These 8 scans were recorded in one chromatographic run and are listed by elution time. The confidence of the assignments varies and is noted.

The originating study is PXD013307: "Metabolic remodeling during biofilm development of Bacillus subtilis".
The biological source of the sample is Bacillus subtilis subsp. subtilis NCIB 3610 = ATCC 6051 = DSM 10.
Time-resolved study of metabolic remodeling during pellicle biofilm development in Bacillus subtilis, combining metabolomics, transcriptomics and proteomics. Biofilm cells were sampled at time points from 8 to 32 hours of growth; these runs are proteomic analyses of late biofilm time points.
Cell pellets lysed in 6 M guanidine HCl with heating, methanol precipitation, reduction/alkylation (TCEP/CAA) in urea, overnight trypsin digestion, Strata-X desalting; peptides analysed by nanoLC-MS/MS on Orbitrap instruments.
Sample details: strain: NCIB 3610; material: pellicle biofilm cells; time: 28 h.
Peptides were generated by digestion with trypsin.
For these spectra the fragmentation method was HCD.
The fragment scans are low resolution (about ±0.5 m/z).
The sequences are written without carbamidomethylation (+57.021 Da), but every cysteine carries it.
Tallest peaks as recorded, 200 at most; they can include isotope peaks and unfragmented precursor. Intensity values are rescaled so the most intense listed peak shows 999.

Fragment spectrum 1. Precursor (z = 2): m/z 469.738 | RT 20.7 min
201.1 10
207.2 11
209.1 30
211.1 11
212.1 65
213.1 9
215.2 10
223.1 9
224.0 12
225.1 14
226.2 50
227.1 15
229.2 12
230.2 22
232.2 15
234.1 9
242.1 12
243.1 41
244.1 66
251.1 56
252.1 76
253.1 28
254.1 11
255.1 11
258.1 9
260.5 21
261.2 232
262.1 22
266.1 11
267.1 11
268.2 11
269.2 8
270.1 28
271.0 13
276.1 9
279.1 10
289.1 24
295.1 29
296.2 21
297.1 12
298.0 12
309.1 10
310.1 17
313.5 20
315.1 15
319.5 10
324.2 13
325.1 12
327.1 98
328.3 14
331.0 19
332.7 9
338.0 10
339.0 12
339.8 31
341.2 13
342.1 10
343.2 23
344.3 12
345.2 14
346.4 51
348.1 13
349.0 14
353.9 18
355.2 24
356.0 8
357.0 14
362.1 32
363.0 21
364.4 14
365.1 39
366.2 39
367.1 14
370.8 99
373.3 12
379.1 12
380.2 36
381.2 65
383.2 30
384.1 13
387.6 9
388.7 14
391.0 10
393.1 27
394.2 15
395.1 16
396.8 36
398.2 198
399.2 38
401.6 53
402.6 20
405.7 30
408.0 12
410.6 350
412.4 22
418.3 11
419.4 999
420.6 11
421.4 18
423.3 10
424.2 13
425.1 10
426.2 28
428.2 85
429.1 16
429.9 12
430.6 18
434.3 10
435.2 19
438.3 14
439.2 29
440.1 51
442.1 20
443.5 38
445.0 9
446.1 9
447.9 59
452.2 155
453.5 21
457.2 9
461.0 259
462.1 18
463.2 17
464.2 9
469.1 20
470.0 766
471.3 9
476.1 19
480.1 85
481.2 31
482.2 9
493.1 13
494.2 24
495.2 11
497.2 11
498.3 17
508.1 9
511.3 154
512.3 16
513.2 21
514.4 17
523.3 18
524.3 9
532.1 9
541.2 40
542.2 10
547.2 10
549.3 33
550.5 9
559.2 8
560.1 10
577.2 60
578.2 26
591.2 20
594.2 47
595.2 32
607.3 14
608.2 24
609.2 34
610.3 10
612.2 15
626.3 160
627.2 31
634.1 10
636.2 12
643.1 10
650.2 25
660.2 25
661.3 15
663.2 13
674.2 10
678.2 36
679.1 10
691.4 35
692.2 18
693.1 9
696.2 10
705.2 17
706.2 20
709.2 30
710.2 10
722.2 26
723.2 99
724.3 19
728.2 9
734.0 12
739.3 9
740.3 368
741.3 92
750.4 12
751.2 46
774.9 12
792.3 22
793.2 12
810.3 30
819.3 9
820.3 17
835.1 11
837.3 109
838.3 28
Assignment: TPNDIHNK - 99%
Fragment assignments: 261.2: y2 +NK | 398.2: y3 +H | 511.3: y4 +I | 626.3: y5 +D | 740.3: y6 +N | 370.8: y6^2 | 837.3: y7 +P | 419.4: y7^2 | 428.2: b4 | 541.2: b5 +I | 792.3: b7 +HN | 243.1: y2-H2O | 244.1: y2-NH3 | 380.2: y3-H2O | 381.2: y3-NH3 | 295.1: b3-H2O | 461.0: parent-H2O^2 | 399.2: y3 iso1 | 429.1: b4 iso1 | 512.3: y4 iso1 | 542.2: b5 iso1 | 627.2: y5 iso1 | 741.3: y6 iso1 | 793.2: b7 iso1 | 838.3: y7 iso1

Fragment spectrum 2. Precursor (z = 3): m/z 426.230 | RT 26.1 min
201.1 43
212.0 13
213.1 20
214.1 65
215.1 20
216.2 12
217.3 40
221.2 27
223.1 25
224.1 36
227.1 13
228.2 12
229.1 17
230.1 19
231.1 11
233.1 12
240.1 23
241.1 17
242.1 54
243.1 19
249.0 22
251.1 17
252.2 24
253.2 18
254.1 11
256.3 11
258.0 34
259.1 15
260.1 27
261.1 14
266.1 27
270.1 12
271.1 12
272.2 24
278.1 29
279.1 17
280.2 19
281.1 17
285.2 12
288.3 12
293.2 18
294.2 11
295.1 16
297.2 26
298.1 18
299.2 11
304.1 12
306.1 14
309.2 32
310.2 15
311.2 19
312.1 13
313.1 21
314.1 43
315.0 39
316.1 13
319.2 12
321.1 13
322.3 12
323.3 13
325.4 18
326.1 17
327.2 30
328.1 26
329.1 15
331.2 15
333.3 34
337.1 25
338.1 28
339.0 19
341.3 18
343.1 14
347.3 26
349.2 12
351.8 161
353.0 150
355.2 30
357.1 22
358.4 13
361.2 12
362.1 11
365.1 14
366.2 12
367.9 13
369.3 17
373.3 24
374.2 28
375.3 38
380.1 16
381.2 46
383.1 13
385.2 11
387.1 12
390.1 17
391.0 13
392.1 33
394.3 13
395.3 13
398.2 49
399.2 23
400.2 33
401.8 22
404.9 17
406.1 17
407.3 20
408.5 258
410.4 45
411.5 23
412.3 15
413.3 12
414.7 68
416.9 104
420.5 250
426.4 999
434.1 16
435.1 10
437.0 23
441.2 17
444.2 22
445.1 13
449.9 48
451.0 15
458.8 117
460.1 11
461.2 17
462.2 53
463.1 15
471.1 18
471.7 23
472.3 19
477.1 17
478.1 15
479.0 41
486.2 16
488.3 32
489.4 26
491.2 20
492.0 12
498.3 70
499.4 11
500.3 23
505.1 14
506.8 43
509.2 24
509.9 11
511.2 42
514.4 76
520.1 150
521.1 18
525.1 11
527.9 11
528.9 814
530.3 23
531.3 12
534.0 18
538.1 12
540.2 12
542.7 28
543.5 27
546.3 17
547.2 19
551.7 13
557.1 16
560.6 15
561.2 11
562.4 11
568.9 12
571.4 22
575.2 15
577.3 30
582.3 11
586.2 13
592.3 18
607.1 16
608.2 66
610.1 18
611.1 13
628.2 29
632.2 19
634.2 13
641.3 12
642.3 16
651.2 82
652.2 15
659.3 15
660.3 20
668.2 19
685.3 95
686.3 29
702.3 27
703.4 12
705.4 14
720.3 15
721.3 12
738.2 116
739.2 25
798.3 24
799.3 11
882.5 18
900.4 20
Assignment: GYGT[-18.0106]TLGNSLRR - 55%; or GYGTT[-18.0106]LGNSLRR - 35%
The fragments leave the site open.
Fragment assignments under the best match: 351.8: y6^2 | 408.5: y7^2 +L | 458.8: y8^2 +T | 528.9: y10^2 +GT[-18.0106] | 221.2: b2 +GY | 278.1: b3 +G | 462.2: b5 +T[-18.0106]T | 514.4: y4-NH3 | 685.3: y6-NH3 | 420.5: parent-H2O^3 | 463.1: b5 iso1 | 686.3: y6-NH3 iso1

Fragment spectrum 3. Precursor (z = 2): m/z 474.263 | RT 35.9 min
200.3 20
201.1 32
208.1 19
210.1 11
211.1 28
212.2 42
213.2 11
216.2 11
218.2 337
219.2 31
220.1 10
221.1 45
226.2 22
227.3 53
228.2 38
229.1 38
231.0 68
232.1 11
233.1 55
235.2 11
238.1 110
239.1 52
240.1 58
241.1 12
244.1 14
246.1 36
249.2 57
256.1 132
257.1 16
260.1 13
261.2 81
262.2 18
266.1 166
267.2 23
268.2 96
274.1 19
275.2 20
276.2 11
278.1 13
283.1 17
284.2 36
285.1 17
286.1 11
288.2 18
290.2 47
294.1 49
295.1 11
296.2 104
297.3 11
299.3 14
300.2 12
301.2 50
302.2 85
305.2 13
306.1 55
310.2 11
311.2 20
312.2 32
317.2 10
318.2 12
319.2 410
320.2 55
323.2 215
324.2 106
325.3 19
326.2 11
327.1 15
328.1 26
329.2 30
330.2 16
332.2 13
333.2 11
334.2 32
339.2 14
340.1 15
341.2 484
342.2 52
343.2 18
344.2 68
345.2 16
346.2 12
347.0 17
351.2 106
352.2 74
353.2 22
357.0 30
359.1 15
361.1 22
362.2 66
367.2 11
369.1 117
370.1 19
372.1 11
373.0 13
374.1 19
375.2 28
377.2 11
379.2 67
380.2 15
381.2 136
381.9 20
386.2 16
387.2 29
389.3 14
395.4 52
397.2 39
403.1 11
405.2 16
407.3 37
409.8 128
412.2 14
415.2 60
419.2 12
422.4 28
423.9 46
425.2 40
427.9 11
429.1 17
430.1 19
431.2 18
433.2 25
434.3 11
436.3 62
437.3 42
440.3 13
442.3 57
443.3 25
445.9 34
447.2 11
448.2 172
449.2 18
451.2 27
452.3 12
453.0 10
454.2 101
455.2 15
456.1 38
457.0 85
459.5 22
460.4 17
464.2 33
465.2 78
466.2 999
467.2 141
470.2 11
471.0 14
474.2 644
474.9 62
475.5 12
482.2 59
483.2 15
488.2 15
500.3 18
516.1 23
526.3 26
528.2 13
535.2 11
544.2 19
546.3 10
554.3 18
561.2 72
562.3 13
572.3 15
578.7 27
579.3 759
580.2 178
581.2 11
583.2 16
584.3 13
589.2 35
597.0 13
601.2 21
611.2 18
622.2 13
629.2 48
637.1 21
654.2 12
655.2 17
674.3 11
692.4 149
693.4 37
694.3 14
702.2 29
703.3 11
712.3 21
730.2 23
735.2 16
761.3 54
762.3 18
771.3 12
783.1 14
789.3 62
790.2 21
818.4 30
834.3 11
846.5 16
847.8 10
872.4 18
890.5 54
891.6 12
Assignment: GES[-18.0106]LIFTAK - 85%
Fragment assignments: 218.2: y2 +AK | 319.2: y3 +T | 466.2: y4 +F | 579.3: y5 +I | 692.4: y6 +L | 381.2: y7^2 +S[-18.0106] | 890.5: y8 +E | 256.1: b3 +GES[-18.0106] | 369.1: b4 +L | 482.2: b5 +I | 629.2: b6 +F | 730.2: b7 +T | 302.2: y3-NH3 | 448.2: y4-H2O | 238.1: b3-H2O | 351.2: b4-H2O | 464.2: b5-H2O | 712.3: b7-H2O | 454.2: a5 | 370.1: b4 iso1 | 449.2: y4-H2O iso1 | 467.2: y4 iso1 | 483.2: b5 iso1 | 580.2: y5 iso1 | 693.4: y6 iso1 | 891.6: y8 iso1

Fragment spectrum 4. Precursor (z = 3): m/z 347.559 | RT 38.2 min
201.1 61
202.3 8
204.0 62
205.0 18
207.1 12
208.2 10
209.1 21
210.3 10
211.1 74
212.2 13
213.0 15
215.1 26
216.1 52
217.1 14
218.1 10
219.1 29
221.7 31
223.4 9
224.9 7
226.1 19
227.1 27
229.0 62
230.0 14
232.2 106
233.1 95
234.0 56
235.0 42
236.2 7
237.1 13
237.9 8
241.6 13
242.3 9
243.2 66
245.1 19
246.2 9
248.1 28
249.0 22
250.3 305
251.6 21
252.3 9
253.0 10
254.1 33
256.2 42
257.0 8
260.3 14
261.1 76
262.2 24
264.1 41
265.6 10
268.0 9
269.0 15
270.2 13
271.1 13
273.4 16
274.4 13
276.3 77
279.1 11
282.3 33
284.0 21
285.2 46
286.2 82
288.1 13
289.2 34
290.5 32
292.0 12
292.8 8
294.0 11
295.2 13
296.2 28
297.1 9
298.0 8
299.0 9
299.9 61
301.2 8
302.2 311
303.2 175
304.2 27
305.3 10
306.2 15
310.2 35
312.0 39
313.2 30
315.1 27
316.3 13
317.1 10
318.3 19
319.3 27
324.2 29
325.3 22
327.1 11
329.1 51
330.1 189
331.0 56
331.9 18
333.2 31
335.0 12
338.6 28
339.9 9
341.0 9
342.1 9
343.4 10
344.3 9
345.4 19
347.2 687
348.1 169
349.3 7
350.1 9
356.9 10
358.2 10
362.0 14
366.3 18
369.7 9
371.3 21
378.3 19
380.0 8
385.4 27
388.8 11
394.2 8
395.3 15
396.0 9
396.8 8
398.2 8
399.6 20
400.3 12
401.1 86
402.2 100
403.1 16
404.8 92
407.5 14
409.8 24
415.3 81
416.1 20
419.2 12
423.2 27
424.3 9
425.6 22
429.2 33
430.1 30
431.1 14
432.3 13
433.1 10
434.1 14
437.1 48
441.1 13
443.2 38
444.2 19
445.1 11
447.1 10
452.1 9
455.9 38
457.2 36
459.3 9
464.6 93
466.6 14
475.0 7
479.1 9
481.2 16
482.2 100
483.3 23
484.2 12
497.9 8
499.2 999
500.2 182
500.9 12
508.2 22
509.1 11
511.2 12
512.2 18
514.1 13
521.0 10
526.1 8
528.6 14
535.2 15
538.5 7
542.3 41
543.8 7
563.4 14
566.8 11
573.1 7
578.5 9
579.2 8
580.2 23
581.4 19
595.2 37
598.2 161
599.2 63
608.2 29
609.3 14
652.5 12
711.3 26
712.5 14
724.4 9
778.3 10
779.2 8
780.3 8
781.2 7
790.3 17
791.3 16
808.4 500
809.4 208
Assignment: LFS[-18.0106]IVPVKR - 75%
Fragment assignments: 402.2: y3 +VKR | 499.2: y4 +P | 250.3: y4^2 | 598.2: y5 +V | 464.6: y8^2 +FS[-18.0106]I | 261.1: b2 +LF | 330.1: b3 +S[-18.0106] | 443.2: b4 +I | 542.3: b5 +V | 286.2: y2-NH3 | 302.2: a3 | 403.1: y3 iso1 | 500.2: y4 iso1 | 599.2: y5 iso1

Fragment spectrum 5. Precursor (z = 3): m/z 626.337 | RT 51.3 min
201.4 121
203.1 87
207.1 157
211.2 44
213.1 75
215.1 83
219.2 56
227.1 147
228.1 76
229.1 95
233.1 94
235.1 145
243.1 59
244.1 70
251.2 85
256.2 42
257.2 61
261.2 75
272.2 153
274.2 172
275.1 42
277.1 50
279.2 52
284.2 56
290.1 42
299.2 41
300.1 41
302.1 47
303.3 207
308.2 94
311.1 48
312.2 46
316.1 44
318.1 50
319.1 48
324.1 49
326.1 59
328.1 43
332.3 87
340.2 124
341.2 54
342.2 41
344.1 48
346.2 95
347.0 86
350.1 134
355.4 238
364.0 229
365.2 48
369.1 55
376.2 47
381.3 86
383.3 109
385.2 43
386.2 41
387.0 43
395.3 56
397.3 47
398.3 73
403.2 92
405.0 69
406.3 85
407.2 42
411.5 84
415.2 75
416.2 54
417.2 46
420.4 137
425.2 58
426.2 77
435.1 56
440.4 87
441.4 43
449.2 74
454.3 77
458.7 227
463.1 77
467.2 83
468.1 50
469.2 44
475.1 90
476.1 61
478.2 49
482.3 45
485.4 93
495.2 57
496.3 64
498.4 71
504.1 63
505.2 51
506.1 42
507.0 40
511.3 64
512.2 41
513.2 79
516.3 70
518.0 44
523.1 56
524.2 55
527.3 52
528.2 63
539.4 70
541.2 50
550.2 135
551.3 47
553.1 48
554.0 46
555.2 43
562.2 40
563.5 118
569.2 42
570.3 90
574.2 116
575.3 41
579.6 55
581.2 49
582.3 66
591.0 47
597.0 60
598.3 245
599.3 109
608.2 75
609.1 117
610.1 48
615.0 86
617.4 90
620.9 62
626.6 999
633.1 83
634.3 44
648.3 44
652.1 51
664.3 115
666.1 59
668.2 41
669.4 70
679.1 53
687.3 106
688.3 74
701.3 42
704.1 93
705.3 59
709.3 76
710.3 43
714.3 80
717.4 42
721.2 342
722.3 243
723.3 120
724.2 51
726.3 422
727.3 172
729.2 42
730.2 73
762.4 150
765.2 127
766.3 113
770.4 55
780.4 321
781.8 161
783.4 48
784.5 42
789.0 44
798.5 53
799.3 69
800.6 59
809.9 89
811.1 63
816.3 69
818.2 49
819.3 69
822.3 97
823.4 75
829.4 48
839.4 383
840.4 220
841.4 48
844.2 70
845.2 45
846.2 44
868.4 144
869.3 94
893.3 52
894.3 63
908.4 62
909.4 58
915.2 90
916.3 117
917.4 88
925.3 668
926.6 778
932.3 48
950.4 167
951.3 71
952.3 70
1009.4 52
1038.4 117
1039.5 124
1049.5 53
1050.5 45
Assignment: NGDK[+70.0419]IQLIGFGNFEVR - 80%
Fragment assignments: 274.2: y2 +VR | 403.2: y3 +E | 550.2: y4 +F | 664.3: y5 +N | 721.2: y6 +G | 868.4: y7 +F | 925.3: y8 +G | 1038.4: y9 +I | 598.3: b5 | 726.3: b6 +Q | 839.4: b7 +L | 1009.4: b9 +IG | 385.2: y3-H2O | 467.2: b4-H2O | 709.3: b6-NH3 | 551.3: y4 iso1 | 599.3: b5 iso1 | 710.3: b6-NH3 iso1 | 727.3: b6 iso1 | 840.4: b7 iso1 | 869.3: y7 iso1

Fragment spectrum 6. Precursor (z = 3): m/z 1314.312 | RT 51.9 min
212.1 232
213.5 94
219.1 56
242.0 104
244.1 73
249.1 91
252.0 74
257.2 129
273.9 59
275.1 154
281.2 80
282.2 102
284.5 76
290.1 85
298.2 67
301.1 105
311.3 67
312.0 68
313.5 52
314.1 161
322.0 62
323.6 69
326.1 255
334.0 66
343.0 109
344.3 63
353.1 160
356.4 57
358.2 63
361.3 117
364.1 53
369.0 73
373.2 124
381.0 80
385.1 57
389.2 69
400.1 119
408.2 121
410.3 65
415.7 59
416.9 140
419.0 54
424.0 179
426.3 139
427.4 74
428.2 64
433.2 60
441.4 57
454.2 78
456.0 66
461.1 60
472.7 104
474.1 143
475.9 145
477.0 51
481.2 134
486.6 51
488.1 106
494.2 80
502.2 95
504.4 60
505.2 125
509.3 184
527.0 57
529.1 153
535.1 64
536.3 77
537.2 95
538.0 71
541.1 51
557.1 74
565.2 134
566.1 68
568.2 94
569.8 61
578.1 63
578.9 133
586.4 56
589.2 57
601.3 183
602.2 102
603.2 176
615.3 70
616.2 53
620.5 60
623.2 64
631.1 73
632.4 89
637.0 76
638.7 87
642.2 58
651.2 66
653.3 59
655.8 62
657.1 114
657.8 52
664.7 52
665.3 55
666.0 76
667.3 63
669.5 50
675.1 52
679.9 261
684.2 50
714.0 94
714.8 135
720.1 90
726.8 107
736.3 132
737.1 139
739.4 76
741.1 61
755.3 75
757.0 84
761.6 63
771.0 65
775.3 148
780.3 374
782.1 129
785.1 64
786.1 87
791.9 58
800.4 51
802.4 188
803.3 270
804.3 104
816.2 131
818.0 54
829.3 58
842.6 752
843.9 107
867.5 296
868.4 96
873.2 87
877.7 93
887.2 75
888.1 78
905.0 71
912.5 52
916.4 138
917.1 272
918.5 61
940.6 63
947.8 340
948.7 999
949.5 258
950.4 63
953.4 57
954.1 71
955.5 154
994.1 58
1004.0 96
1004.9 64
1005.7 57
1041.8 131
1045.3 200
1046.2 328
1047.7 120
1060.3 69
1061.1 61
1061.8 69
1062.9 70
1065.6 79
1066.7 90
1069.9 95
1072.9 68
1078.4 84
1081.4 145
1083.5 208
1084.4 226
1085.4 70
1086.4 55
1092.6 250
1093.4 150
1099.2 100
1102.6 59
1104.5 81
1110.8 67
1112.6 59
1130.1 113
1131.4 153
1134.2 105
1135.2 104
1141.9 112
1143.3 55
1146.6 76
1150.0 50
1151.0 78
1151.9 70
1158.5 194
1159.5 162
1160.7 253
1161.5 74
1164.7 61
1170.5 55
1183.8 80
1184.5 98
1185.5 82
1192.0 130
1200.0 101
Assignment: VAMSLYHNELAPTINCTEPNPDIKFESSPFYVVR as its M+2 isotope - 75%; or VAMSLYHNELAPTINCTEPN[+0.9840]PDIKFESSPFYVVR as its M+1 isotope - 5%
The 1 Da shift has two readings: isotope or deamidation.
Fragment assignments under the best match: 373.2: y3 +VVR | 536.3: y4 +Y | 780.3: y6 +PF | 867.5: y7 +S | 1083.5: y9 +ES | 842.6: y14^2 | 947.8: y16^2 +PN | 1200.0: y20^2 | 389.2: b4 | 502.2: b5 +L | 802.4: b7 +YH | 916.4: b8 +N | 1158.5: b10 +EL | 868.4: y7 iso1 | 1159.5: b10 iso1

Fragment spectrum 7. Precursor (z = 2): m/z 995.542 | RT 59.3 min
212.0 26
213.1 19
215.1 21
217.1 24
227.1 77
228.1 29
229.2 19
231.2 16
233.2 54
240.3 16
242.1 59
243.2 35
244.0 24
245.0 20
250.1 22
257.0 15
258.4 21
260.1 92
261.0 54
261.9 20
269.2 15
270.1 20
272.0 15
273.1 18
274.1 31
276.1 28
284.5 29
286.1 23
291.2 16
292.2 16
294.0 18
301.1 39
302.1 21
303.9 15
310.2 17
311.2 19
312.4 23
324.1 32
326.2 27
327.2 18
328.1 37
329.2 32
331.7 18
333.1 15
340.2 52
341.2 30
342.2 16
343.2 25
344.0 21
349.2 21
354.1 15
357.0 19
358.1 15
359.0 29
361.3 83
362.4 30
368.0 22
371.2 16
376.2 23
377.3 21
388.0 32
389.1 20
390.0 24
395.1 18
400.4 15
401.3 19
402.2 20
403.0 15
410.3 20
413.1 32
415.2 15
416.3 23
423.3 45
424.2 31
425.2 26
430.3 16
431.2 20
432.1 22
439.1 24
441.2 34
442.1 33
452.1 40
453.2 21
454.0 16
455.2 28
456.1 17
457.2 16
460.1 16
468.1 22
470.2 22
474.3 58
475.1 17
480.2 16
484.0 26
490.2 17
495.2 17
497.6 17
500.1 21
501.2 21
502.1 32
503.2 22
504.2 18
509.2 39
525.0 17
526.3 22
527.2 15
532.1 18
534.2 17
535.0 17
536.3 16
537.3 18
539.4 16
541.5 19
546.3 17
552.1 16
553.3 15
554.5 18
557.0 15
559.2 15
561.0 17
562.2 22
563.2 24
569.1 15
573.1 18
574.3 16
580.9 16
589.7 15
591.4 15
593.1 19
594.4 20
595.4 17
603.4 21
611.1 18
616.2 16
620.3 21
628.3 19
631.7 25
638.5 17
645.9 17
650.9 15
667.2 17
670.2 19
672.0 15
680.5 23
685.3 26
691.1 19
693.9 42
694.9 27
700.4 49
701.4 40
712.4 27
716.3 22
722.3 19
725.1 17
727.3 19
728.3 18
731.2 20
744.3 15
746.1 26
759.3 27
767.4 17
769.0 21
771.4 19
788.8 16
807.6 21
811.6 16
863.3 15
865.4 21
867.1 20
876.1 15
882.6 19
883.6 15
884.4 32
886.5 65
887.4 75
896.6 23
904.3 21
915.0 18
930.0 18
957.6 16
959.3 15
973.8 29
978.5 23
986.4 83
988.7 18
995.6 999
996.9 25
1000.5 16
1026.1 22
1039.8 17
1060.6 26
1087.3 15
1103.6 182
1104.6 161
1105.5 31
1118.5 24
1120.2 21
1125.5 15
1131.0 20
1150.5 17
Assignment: FLDTLRLEDWPELTLK as its M+1 isotope - 99%
Fragment assignments: 260.1: y2 +LK | 361.3: y3 +T | 474.3: y4 +L | 603.4: y5 +E | 700.4: y6 +P | 886.5: y7 +W | 376.2: b3 +FLD | 1103.6: b9 | 242.1: y2-H2O | 562.2: a5 | 986.4: parent-H2O^2 | 475.1: y4 iso1 | 1104.6: b9 iso1

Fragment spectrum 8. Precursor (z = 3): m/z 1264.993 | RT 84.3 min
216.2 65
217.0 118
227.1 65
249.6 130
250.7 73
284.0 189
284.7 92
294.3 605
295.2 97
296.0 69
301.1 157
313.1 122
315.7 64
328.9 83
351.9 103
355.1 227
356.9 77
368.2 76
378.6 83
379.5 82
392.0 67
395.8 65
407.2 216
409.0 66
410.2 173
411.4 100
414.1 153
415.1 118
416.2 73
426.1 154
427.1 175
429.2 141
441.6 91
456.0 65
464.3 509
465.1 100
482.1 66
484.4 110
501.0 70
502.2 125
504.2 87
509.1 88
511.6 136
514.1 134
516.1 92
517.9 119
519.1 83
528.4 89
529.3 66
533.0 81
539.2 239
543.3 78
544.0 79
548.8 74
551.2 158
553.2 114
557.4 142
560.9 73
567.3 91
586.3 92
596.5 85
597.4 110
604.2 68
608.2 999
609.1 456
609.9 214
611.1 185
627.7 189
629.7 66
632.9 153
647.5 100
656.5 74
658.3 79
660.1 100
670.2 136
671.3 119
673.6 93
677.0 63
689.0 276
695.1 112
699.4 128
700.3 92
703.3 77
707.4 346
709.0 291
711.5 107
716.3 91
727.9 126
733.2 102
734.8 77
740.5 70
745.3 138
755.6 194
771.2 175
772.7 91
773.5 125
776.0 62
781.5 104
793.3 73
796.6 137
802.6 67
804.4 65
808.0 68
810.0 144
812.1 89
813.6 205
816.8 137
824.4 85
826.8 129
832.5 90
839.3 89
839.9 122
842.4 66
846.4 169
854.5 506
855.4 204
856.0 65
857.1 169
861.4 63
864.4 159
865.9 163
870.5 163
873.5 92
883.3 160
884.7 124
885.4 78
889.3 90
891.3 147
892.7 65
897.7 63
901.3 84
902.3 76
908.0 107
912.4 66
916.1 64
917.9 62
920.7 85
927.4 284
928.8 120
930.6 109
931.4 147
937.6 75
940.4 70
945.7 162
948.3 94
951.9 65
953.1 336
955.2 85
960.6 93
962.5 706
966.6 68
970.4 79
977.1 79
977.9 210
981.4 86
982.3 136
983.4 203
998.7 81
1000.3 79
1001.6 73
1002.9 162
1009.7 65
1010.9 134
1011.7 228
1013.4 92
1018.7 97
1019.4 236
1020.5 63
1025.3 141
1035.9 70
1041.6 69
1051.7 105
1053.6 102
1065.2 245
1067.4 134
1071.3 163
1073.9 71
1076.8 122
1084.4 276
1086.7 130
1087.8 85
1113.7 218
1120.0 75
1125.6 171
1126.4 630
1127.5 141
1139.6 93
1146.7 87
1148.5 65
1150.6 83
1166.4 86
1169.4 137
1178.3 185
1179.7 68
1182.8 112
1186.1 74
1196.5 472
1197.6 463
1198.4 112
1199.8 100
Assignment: DGKLPVVN[+0.9840]FAAGGVATPADAALMMQLGADGVFVGSGIFK - 70%; or DGKLPVVNFAAGGVATPADAALMMQLGADGVFVGSGIFK as its M+1 isotope - 10%
The 1 Da shift has two readings: isotope or deamidation.
Fragment assignments under the best match: 294.3: y2 +FK | 407.2: y3 +I | 464.3: y4 +G | 551.2: y5 +S | 608.2: y6 +G | 707.4: y7 +V | 854.5: y8 +F | 1125.6: y11 +DGV | 1196.5: y12 +A | 301.1: b3 +DGK | 414.1: b4 +L | 824.4: b8 | 962.5: b21^2 | 609.1: y6 iso1 | 855.4: y8 iso1